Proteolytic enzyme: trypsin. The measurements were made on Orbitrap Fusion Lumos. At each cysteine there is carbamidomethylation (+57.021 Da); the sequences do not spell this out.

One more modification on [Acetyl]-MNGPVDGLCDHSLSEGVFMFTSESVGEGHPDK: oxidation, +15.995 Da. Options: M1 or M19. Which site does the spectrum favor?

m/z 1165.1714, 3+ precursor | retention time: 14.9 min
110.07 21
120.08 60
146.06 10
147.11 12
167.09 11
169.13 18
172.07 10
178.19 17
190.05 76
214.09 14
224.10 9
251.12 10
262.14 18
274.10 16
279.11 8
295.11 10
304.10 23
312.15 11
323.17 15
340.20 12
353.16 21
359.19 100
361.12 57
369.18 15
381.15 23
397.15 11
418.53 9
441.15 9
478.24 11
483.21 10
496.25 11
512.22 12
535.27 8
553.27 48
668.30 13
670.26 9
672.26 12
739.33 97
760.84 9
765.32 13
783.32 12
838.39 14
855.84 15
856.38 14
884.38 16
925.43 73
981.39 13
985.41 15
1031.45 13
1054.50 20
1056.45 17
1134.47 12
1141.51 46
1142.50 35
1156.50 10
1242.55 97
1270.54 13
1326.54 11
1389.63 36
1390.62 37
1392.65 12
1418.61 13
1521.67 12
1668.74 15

b1 at 190.05, b2 at 304.10 and b3 at 361.12 can be matched with the modification on M1, but not with it on M19. Position of the modification: M1. Written out: [Acetyl]-M[Oxidation]NGPVDGLCDHSLSEGVFMFTSESVGEGHPDK.

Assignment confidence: 99%
Ion assignments:
- 147.11: y1
- 262.14: y2
- 359.19: y3
- 496.25: y4
- 553.27: y5
- 739.33: y7
- 838.39: y8
- 925.43: y9
- 1054.50: y10
- 1141.51: y11
- 1242.55: y12
- 1389.63: y13
- 760.84: y14^2
- 190.05: b1
- 304.10: b2
- 361.12: b3
- 672.26: b6
- 478.24: y4-18
- 441.15: b4-17
- 855.84: b16-17^2
- 172.07: internal NG
- 251.12: internal FM-28
- 274.10: internal SEG
- 279.11: internal FM
- 312.15: internal PVD
- 369.18: internal GPVD
- 381.15: internal GEGH
- 110.07: imm(H)
- 120.08: imm(F)